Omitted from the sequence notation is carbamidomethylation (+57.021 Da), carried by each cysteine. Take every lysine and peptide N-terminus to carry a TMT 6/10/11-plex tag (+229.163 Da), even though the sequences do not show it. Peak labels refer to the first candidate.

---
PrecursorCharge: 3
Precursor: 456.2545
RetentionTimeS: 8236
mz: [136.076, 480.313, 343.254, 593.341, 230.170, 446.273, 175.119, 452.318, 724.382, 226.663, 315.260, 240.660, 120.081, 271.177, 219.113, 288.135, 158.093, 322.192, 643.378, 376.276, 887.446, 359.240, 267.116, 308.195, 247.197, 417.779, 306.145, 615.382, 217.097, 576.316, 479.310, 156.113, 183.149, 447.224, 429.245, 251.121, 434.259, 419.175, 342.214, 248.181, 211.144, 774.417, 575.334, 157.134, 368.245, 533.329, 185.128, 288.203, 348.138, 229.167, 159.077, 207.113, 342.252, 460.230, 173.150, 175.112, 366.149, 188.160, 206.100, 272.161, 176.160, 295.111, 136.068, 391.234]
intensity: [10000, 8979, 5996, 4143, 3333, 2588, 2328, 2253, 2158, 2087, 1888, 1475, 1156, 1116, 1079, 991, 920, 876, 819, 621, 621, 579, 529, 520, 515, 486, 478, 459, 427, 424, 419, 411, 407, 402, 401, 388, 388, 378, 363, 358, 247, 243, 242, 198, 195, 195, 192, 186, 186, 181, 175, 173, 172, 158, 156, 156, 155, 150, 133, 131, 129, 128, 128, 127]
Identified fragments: 175.119 (y1) | 288.203 (y2) | 359.240 (y3) | 446.273 (y4) | 593.341 (y5) | 724.382 (y6) | 887.446 (y7) | 343.254 (b1) | 480.313 (b2) | 240.660 (b2^2) | 643.378 (b3) | 322.192 (b3^2) | 774.417 (b4) | 158.093 (y1-NH3) | 271.177 (y2-NH3) | 342.214 (y3-NH3) | 429.245 (y4-NH3) | 575.334 (y5-H2O) | 576.316 (y5-NH3) | 315.260 (a1) | 452.318 (a2) | 615.382 (a3) | 157.134 (AL-CO internal) | 159.077 (SA internal) | 185.128 (AL internal) | 267.116 (YM-CO internal) | 272.161 (SAL internal) | 288.135 (FSA-H2O internal) | 295.111 (YM internal) | 306.145 (FSA internal) | 348.138 (MFS-H2O internal) | 366.149 (MFS internal) | 120.081 (immonium F) | 136.076 (immonium Y) | 230.170 (intact tag)
Proposed peptides:
1. LHYMFSALR (prob. 99%)
Elemental formula: C61[13C]4H100N15[15N]O14S; Precursor mass error: -1.0 ppm; Share of listed intensity explained: 84%; Bonds covered: 8 of 8; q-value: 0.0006; Protein: WASH complex subunit 4 (WASHC4, Q2M389); Organism: Homo sapiens; Measured neutral mass: 1365.742 Da

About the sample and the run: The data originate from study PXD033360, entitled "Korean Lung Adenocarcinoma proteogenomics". The sample analysed here came from Homo sapiens. Sample conditions: material: lung tissue; clinical group: never-smoker lung adenocarcinoma without EGFR or ALK alteration; extract: tryptic peptides, high-pH reversed-phase fraction, global proteome; fraction: 10. Proteins were subjected to digestion with trypsin. Tandem mass spectra were obtained on Q Exactive by means of HCD fragmentation.